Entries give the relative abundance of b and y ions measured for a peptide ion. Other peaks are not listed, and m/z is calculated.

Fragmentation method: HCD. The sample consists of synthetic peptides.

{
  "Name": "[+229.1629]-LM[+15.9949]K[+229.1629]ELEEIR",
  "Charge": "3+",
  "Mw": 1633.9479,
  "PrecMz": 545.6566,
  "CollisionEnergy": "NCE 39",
  "peaks": [[175.119, 44, "y1"], [288.203, 100, "y2"], [343.254, 8, "b1"], [417.246, 8, "y3"], [488.799, 4, "b4++"], [573.340, 8, "y7++"], [609.862, 8, "b6++"], [659.372, 8, "y5"], [674.383, 16, "b7++"]]
}

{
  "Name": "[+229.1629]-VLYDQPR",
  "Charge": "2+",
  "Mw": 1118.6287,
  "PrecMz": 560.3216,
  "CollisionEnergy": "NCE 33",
  "peaks": [[175.119, 11, "y1"], [272.172, 10, "y2"], [329.239, 26, "b1"], [400.230, 100, "y3"], [442.323, 14, "b2"], [515.257, 3, "y4"], [605.386, 7, "b3"], [678.321, 7, "y5"], [720.413, 100, "b4"], [791.405, 23, "y6"], [848.472, 26, "b5"], [945.524, 4, "b6"]]
}

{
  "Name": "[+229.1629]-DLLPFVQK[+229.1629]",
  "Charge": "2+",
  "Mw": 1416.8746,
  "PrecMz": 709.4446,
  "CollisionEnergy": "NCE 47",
  "peaks": [[345.197, 100, "b1"], [376.276, 18, "y1"], [458.281, 42, "b2"], [504.334, 12, "y2"], [571.365, 16, "b3"], [603.403, 7, "y3"], [668.418, 3, "b4"], [750.471, 3, "y4"], [815.486, 2, "b5"], [847.524, 7, "y5"]]
}

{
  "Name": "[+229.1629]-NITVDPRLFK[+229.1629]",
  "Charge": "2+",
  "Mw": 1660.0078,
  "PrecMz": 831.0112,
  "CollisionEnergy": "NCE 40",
  "peaks": [[344.213, 24, "b1"], [376.276, 29, "y1"], [445.295, 54, "y5++"], [457.297, 13, "b2"], [513.301, 1, "b7++"], [523.344, 7, "y2"], [558.345, 14, "b3"], [636.428, 13, "y3"], [657.413, 6, "b4"], [772.440, 50, "b5"], [792.529, 1, "y4"], [889.582, 100, "y5"], [1204.725, 1, "y8"]]
}

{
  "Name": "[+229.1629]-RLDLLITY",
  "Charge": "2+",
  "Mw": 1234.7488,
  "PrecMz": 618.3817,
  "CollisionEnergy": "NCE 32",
  "peaks": [[182.081, 25, "y1"], [283.129, 56, "y2"], [364.237, 28, "b4++"], [386.271, 3, "b1"], [396.213, 3, "y3"], [420.779, 100, "b5++"], [477.321, 96, "b6++"], [499.355, 1, "b2"], [527.845, 58, "b7++"], [614.382, 25, "b3"], [622.381, 1, "y5"], [727.466, 20, "b4"], [840.550, 78, "b5"], [953.635, 55, "b6"], [1054.682, 7, "b7"]]
}

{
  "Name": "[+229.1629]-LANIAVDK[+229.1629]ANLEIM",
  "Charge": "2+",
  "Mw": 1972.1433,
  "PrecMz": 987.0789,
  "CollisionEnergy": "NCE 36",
  "peaks": [[150.058, 2, "y1"], [263.142, 3, "y2"], [343.254, 51, "b1"], [414.291, 36, "b2"], [528.334, 55, "b3"], [641.418, 32, "b4"], [642.408, 25, "b8++"], [677.927, 18, "b9++"], [712.456, 30, "b5"], [734.948, 63, "b10++"], [791.490, 35, "b11++"], [811.524, 16, "b6"], [856.011, 100, "b12++"], [912.553, 21, "b13++"], [926.551, 32, "b7"], [1047.607, 18, "y7"], [1162.634, 7, "y8"], [1261.702, 3, "y9"], [1283.809, 1, "b8"], [1332.740, 6, "y10"], [1445.823, 1, "y11"], [1559.866, 1, "y12"], [1630.904, 2, "y13"]]
}

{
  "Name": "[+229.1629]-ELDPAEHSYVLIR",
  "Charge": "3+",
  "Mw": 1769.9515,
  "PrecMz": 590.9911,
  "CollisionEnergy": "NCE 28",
  "peaks": [[175.119, 7, "y1"], [288.203, 2, "y2"], [401.287, 2, "y3"], [444.259, 21, "y7++"], [472.297, 2, "b2"], [500.355, 6, "y4"], [508.780, 5, "y8++"], [511.261, 10, "b7++"], [544.298, 4, "y9++"], [554.777, 8, "b8++"], [587.324, 90, "b3"], [592.825, 100, "y10++"], [636.309, 3, "b9++"], [663.419, 11, "y5"], [685.843, 4, "b10++"], [742.385, 3, "b11++"], [750.451, 22, "y6"], [755.414, 7, "b5"], [884.456, 17, "b6"], [887.510, 10, "y7"], [1016.552, 3, "y8"]]
}

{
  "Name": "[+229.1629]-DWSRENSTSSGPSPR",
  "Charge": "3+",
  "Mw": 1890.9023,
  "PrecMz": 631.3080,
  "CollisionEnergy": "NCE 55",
  "peaks": [[175.119, 37, "y1"], [228.632, 2, "y4++"], [272.172, 26, "y2"], [345.197, 100, "b1"], [359.204, 6, "y3"], [387.708, 5, "b4++"], [452.230, 2, "b5++"], [456.257, 9, "y4"], [509.251, 6, "b6++"], [513.278, 12, "y5"], [531.276, 30, "b2"], [552.767, 2, "b7++"], [600.310, 12, "y6"], [603.291, 2, "b8++"], [618.308, 17, "b3"], [687.342, 8, "y7"], [788.390, 2, "y8"], [875.422, 2, "y9"], [989.465, 2, "y10"]]
}

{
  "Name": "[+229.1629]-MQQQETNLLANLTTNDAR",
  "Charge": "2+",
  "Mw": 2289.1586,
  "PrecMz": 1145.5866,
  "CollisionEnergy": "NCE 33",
  "peaks": [[175.119, 18, "y1"], [246.156, 100, "y2"], [361.211, 29, "b1"], [475.226, 5, "y4"], [489.269, 27, "b2"], [576.274, 7, "y5"], [617.328, 22, "b3"], [677.321, 13, "y6"], [745.386, 16, "b4"], [790.405, 7, "y7"], [874.429, 18, "b5"], [904.448, 11, "y8"], [975.485, 27, "y9"], [1088.569, 13, "y10"], [1089.520, 20, "b7"], [1201.654, 5, "y11"], [1202.604, 18, "b8"], [1315.688, 15, "b9"], [1386.725, 5, "b10"], [1416.744, 7, "y13"], [1500.768, 4, "b11"], [1545.787, 2, "y14"], [1673.845, 2, "y15"]]
}

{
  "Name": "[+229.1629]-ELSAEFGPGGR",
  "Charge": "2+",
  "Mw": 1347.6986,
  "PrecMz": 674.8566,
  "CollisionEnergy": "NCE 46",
  "peaks": [[175.119, 49, "y1"], [232.140, 10, "y2"], [289.162, 3, "y3"], [359.213, 100, "b1"], [386.215, 26, "y4"], [443.236, 22, "y5"], [472.297, 40, "b2"], [559.329, 64, "b3"], [590.305, 41, "y6"], [630.366, 48, "b4"], [719.347, 6, "y7"], [759.409, 70, "b5"], [790.384, 7, "y8"], [877.416, 8, "y9"], [906.477, 7, "b6"], [963.498, 10, "b7"], [990.500, 14, "y10"]]
}

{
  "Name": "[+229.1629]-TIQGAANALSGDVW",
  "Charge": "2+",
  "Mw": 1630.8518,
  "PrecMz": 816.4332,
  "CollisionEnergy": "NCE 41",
  "peaks": [[205.097, 30, "y1"], [304.166, 11, "y2"], [331.218, 30, "b1"], [444.302, 34, "b2"], [572.361, 49, "b3"], [629.382, 78, "b4"], [700.419, 100, "b5"], [771.456, 74, "b6"], [885.499, 75, "b7"], [956.536, 50, "b8"], [1069.620, 5, "b9"], [1328.701, 3, "b12"]]
}